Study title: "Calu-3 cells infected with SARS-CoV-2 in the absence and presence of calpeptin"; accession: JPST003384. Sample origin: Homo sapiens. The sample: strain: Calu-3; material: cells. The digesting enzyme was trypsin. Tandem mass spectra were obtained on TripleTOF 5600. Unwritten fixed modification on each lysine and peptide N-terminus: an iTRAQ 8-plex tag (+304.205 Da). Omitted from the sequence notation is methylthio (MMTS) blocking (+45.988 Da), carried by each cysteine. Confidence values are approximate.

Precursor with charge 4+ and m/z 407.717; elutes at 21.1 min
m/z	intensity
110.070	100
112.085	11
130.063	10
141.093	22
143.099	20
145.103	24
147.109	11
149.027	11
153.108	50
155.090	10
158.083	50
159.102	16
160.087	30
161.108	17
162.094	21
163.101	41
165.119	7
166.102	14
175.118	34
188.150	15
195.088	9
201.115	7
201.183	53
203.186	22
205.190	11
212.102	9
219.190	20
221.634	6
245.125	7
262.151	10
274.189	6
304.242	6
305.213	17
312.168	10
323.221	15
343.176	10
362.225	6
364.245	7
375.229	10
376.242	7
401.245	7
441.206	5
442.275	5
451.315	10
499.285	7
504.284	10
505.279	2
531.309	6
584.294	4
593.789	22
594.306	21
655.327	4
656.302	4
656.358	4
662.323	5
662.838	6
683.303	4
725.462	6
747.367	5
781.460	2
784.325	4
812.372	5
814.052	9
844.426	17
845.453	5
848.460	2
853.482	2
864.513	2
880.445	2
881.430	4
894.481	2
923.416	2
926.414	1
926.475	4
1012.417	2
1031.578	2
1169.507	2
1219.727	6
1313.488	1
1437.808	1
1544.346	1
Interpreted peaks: 175.118 is y1 | 262.151 is y2 | 375.229 is y3 | 504.284 is y4 | 747.367 is y7 | 844.426 is y8 | 593.789 is y11++ | 442.275 is b1 | 499.285 is b2 | 245.125 is y2-NH3 | 212.102 is int(PGG) | 110.070 is H immonium | 112.085 is R-NH3 immonium | 305.213 is whole tag
Candidate peptides:
- HGERPGGEELSR | 99%
Chemical formula: C60[13C]7H110N23[15N]O23
Calculated monoisotopic mass: 1626.8381 Da
Cleavages seen: 8 of 11
Source protein: rRNA methyltransferase 1, mitochondrial (MRM1, Q6IN84)
Species: Homo sapiens
Observed mass: 1626.839 Da
Order taken from the database: E3-R4, G6-E8